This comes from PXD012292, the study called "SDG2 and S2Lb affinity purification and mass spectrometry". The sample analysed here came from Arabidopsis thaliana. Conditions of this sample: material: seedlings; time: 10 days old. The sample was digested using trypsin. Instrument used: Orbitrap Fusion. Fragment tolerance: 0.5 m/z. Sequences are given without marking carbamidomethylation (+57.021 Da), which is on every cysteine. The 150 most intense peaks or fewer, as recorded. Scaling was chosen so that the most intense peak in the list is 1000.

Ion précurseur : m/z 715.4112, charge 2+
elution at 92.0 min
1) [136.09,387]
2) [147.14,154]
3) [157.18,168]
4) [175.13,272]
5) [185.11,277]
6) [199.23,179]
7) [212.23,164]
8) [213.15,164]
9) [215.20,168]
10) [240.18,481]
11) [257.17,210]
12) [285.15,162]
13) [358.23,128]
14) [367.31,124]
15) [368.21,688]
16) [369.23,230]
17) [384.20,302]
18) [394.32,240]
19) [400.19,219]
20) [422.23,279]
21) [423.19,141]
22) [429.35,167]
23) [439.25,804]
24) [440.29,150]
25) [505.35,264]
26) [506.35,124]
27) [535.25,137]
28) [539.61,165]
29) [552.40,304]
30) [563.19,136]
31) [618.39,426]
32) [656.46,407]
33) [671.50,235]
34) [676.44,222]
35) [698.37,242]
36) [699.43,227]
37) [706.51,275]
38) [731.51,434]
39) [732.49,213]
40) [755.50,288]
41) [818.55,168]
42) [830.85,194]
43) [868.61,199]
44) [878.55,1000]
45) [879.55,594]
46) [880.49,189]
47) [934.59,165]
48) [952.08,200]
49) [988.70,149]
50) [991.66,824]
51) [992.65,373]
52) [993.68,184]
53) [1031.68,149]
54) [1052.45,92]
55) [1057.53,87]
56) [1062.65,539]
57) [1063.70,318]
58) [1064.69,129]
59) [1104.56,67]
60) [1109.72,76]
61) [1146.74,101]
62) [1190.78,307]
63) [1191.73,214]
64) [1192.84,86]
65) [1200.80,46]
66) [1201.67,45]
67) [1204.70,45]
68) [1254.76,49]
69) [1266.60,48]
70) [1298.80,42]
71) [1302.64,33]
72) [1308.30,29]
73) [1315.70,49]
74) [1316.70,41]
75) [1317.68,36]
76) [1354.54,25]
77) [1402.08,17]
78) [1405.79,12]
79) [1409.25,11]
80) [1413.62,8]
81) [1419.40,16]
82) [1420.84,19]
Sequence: (+26)-VNQAIFLLTTGAR, 0.45 or (+26)-VNQAIFLITTGAR, 0.45
These differ only by I and L, which have the same mass.
Ions assigned (first sequence):
y1-H2O 157.18
y1 175.13
a2 212.23
b2 240.18
y3-H2O 285.15
b3 368.21
b3 isotope 369.23
b4-NH3 422.23
b4 439.25
b4 isotope 440.29
y5 505.35
b5-NH3 535.25
b5 552.40
y6 618.39
b6 699.43
p-H2O^2 706.51
y7 731.51
y7 isotope 732.49
y8 878.55
y8 isotope 879.55
y9 991.66
y9 isotope 992.65
y10 1062.65
y10 isotope 1063.70
b10-H2O 1109.72
y11 1190.78
y11 isotope 1191.73